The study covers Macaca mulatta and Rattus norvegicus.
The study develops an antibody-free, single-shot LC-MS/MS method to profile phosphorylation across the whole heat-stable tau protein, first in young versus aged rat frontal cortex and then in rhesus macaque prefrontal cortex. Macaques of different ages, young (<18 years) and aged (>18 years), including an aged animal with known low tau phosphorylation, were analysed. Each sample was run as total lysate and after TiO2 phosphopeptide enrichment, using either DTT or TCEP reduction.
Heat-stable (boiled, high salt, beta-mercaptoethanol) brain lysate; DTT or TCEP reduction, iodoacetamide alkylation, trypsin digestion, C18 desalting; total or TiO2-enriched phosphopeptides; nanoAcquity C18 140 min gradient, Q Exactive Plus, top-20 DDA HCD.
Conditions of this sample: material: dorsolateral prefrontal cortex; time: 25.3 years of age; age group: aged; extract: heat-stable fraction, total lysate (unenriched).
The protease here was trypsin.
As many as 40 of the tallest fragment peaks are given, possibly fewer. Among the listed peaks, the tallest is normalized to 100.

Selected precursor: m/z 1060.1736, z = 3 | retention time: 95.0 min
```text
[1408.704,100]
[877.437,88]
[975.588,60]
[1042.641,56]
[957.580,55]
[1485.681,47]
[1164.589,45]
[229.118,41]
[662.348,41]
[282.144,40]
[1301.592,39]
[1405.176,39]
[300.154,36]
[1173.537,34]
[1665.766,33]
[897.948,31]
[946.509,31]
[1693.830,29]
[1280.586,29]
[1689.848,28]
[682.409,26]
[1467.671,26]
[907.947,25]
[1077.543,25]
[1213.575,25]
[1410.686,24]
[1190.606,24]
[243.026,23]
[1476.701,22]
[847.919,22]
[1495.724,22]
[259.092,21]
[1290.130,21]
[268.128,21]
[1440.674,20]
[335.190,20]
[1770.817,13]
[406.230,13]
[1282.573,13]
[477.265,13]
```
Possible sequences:
- EVAATEEDATRQPSPTSPFSSLSQGQAATSK	fairly high, 90%
Modifications: none | Elemental formula: C132H212N38O53 | Theoretical neutral mass: 3177.5062 Da | Precursor mass error: -2.3 ppm | Matched intensity: 55% | Order not fixed by the main ion series: E1-V2, A4-R11, P13-S14, P15-T16, P18-F19, S21-L22, S23-Q24, G25-Q26, T29-K31
Ion assignments: 1408.704 -> y14 | 877.437 -> y9 | 1485.681 -> b14 | 1164.589 -> y12 | 229.118 -> b2 | 662.348 -> y7 | 282.144 -> b3-H2O | 1301.592 -> b12 | 300.154 -> b3 | 1173.537 -> b11 | 1665.766 -> b16-H2O | 1693.830 -> y17 | 1467.671 -> b14-H2O | 1077.543 -> y11 | 1495.724 -> y15 | 259.092 -> int(EE) | 335.190 -> y3 | 1770.817 -> b17 | 406.230 -> y4 | 477.265 -> y5